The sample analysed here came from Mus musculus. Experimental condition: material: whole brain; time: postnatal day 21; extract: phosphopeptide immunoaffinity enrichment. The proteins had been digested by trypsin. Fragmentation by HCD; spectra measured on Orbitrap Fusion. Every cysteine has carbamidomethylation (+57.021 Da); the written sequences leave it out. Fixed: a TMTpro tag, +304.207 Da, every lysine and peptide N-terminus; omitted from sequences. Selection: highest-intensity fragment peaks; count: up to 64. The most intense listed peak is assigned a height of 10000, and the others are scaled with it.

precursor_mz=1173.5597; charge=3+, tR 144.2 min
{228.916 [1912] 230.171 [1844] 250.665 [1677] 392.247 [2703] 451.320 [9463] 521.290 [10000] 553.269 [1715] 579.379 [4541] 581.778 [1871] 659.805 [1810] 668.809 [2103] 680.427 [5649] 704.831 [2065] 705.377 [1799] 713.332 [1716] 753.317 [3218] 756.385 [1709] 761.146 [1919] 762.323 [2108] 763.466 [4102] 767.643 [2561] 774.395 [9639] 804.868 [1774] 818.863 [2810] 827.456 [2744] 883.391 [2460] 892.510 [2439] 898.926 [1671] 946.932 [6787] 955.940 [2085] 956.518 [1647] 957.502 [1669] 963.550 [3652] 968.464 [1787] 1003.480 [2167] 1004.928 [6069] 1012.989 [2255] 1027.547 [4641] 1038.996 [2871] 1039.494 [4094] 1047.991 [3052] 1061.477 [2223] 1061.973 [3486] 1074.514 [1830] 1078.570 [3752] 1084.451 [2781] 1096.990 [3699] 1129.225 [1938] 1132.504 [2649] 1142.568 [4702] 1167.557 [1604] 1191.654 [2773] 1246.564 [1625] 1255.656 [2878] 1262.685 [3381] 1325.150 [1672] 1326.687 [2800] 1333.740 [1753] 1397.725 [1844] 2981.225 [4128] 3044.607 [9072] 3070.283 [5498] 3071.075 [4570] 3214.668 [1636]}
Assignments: 451.32 [y1 +K] | 579.38 [y2 +Q] | 680.43 [y3 +T] | 827.46 [y4 +M[Oxidation]] | 956.52 [y5 +E] | 1027.55 [y6 +A] | 1142.57 [y7 +D] | 1255.66 [y8 +L] | 1326.69 [y9 +A] | 1397.73 [y10 +A] | 392.25 [b1 +S] | 521.29 [b2 +E] | 705.38 [b4 +PS] | 1084.45 [b7 +S[Phospho]PD] | 762.32 [b12(2+)] | 818.86 [b13(2+) +I] | 883.39 [b14(2+) +E] | 1004.93 [b16(2+) +QD] | 1061.48 [b17(2+) +L] | 1096.99 [b18(2+) +A] | 1132.50 [b19(2+) +A] | 1246.56 [b21(2+) +LD] | 763.47 [y4-CH4SO] | 892.51 [y5-CH4SO] | 963.55 [y6-CH4SO] | 1078.57 [y7-CH4SO] | 1191.65 [y8-CH4SO] | 1262.69 [y9-CH4SO] | 774.40 [b5-H3PO4] | 713.33 [b12-H3PO4(2+)] | 753.32 [b12-H2O(2+)] | 955.94 [b16-H3PO4(2+)] | 1047.99 [b18-H3PO4(2+)] | 1167.56 [parent-H2O(3+)] | 1061.97 [b17(2+)+i]
Interpretation: SEPSS[Phospho]PDHGSSAIEQDLAALDAEM[Oxidation]TQK
Confidence in the match: 0.98
Could also be: -
PTMs: phosphorylation on S5 and oxidation on M24
Calculated mass: 3517.6417 Da
Precursor error: +4.4 ppm
Explained intensity: 62%
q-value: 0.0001